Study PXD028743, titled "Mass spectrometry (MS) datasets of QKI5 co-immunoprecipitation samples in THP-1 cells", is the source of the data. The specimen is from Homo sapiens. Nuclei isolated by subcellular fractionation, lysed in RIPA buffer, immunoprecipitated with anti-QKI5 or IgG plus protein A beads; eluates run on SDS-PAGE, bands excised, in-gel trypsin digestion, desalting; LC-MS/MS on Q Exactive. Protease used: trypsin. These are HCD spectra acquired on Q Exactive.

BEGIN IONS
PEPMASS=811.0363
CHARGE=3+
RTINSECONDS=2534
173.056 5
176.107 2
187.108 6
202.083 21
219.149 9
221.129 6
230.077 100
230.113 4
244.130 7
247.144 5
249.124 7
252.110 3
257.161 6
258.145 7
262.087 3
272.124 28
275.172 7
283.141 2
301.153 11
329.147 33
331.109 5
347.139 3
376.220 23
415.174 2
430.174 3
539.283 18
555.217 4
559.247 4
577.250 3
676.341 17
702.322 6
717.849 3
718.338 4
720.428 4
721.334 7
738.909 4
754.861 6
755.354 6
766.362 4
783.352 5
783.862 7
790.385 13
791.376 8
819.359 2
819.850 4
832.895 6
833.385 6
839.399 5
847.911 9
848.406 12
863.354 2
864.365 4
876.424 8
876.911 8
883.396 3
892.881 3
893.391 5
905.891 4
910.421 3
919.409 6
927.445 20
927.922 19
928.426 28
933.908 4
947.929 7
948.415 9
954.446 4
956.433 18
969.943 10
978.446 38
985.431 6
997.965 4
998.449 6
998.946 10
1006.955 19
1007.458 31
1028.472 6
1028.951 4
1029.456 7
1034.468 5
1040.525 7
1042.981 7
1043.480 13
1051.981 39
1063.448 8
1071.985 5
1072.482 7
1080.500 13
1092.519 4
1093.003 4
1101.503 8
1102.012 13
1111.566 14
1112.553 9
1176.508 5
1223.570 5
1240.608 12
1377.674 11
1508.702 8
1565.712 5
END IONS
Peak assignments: y2 (275.17), y3 (376.22), y4 (539.28), y5 (676.34), y6 (790.39), y7 (927.45), y8 (1040.53), y9 (1111.57), y10 (1240.61), y11 (1377.67), y12 (1508.70), y12^2 (754.86), y14^2 (847.91), y15^2 (927.92), y16^2 (978.45), y17^2 (1051.98), b2 (230.08), b3 (329.15), y2-H2O (257.16), y2-NH3 (258.15), y7-NH3 (910.42), y14-NH3^2 (839.40), y15-NH3^2 (919.41), y16-NH3^2 (969.94), y17-H2O^2 (1042.98), y18-H2O^2 (1092.52), y18-NH3^2 (1093.00), b5-H2O (559.25), a2 (202.08), a3 (301.15), int SV (187.11), int VF-CO (219.15), int FT-CO (221.13), int TQ (230.11), int VF (247.14), int FT (249.12), int HN (252.11), int TC[Carbamidomethyl] (262.09), int C[Carbamidomethyl]SV (347.14), int NHY (415.17), y14^2 13C (848.41), y15^2 13C (928.43), y17-H2O^2 13C (1043.48)
Peptide candidates:
1. [Carbamidomethyl]-GDVFTC[Carbamidomethyl]SVMHEALHNHYTQK 70%
2. GD[Carbamidomethyl]VFTC[Carbamidomethyl]SVMHEALHNHYTQK 5%
3. another sequence or form 25%
Localization is not certain.
Precursor neutral mass: 2430.087 Da